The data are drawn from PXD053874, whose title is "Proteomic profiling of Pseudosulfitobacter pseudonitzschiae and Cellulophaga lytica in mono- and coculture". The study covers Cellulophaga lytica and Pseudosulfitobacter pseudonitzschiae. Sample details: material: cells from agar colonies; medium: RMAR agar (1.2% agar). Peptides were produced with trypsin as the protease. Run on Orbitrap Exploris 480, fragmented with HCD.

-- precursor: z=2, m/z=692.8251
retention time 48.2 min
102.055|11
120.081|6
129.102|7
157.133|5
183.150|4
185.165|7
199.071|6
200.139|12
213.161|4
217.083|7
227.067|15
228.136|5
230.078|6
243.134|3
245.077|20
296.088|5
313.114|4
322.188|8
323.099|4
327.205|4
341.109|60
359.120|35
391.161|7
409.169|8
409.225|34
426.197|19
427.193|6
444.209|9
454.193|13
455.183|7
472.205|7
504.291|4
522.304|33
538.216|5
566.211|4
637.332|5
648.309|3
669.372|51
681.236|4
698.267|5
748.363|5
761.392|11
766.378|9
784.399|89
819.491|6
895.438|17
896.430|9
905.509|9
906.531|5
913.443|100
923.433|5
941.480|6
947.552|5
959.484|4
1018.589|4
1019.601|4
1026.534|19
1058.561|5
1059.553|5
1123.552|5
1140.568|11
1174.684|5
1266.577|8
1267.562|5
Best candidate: EDNLEDFISRF
Reliability: almost certain
Modifications: none
Elemental formula: C61H89N15O22
Mass error: +3.6 ppm
Bonds covered: 7 of 10
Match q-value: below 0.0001
Observed mass: 1383.636 Da
Matched peaks: 102.06: a1, 120.08: Imm-F, 200.14: internal NL-CO, 217.08: a2, 227.07: b2-H2O, 228.14: internal NL, 230.08: internal DN, 243.13: internal LE, 245.08: b2, 322.19: y2, 341.11: b3-H2O, 359.12: b3, 444.21: a4, 454.19: b4-H2O, 455.18: b4-NH3, 472.21: b4, 504.29: y4-H2O, 522.30: y4, 669.37: y5, 698.27: b6-H2O, 784.40: y6, 895.44: y7-H2O, 913.44: y7, 1026.53: y8, 1123.55: y9-NH3, 1140.57: y9